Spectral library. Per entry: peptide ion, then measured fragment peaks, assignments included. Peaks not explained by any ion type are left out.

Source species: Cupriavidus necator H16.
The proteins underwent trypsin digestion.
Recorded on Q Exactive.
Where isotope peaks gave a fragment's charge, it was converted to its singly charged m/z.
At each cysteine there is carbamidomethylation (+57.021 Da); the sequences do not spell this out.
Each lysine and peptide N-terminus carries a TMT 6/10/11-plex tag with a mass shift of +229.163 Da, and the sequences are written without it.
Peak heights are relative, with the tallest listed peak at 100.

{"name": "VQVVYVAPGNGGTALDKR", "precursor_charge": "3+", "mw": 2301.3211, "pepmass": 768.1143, "mz_array": [2302.343, 532.380, 1314.736, 230.172, 655.438, 818.500, 556.368, 136.077, 457.299, 1385.776, 329.241, 917.568, 988.606, 175.120, 301.246, 1647.906, 263.140, 1484.852, 528.373, 1046.622, 228.136, 1296.719, 1217.685, 101.072, 155.083, 327.204, 200.141, 169.098, 362.209, 647.407, 226.120, 112.088, 235.146, 515.353, 141.103], "intensity_array": [100.0, 73.9, 56.3, 51.8, 41.1, 35.1, 28.9, 27.4, 23.9, 22.0, 18.7, 17.2, 16.8, 13.8, 12.6, 9.3, 7.2, 6.8, 6.5, 5.5, 5.4, 5.3, 5.3, 5.2, 4.7, 4.5, 4.0, 3.9, 3.9, 3.7, 3.5, 3.4, 3.3, 3.1, 3.0], "ion": ["prec", "y2", "y11", "tag ion", "b4", "b5", "b3", "imm(Y)", "b2", "y12", "b1", "b6", "b7", "y1", "a1", "y14", "int. VY", "y13", "a3", "y8", "int. QV", "b11-NH3", "y10", "imm(Q)", "int. PG", "int. QVV", "int. QV-CO", "int. AP", "int. VVY", "y3", "int. APG", "imm(R-NH3)", "int. VY-CO", "y2-NH3", "int. AP-CO"]}
Probability: 0.99

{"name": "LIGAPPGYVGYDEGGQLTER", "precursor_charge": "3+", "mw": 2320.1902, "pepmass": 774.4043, "mz_array": [584.399, 136.076, 230.171, 1224.551, 835.526, 175.120, 513.362, 760.397, 889.439, 1004.465, 998.589, 343.256, 556.404, 681.453, 252.136, 415.200, 101.072, 456.340, 1167.527, 405.211, 315.261, 970.594, 703.373, 1323.618, 158.093, 518.294, 155.082, 871.430, 245.078, 243.110, 112.088, 514.268], "intensity_array": [100.0, 92.4, 40.9, 35.2, 33.7, 30.7, 28.7, 23.7, 23.1, 20.4, 16.5, 16.4, 15.0, 13.9, 13.0, 8.6, 8.6, 8.5, 8.2, 8.0, 7.7, 7.4, 7.1, 6.8, 5.8, 5.8, 5.6, 4.9, 4.9, 4.4, 4.0, 4.0], "ion": ["b4", "imm(Y)", "tag ion", "y11", "b7", "y1", "b3", "y7", "y8", "y9", "b8", "b1", "a4", "b5", "int. PPG", "int. PPGY", "imm(Q)", "b2", "y10", "y3", "a1", "a8", "y6", "y12", "y1-NH3", "y4", "int. PG", "y8-H2O", "int. DE", "int. GGQ", "imm(R-NH3)", "int. PPGYV"]}
Probability: 0.99